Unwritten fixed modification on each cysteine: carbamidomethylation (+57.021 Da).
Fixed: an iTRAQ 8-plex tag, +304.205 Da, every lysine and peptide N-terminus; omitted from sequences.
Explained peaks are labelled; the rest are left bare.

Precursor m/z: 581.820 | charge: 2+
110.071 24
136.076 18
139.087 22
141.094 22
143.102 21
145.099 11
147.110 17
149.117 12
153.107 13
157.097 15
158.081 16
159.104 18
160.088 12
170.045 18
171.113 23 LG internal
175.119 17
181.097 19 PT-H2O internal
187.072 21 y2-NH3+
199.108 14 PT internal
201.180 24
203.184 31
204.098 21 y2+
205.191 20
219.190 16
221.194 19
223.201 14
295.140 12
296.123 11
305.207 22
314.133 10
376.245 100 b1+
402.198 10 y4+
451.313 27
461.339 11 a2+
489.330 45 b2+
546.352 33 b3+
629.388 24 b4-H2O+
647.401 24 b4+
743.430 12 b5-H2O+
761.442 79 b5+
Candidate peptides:
#1 ALGTNPTNA (prob. 99%)
Elemental formula: C42[13C]7H83N14[15N]O17
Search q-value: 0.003
Order not fixed by the main ion series: P6-T7, N8-A9

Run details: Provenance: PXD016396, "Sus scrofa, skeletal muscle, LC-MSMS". This sample is of Sus scrofa domesticus origin. The sample: run type: fraction series; strain: Duroc x Landrace x Large White crossbred; material: longissimus dorsi skeletal muscle; multiplexed diets: control (1.31% lysine), lysine deficiency (0.83% lysine), lysine rescue, pooled reference; fraction: 12. Protease for the digest: trypsin. The mass spectrometer used was Orbitrap Fusion, with HCD as the fragmentation method.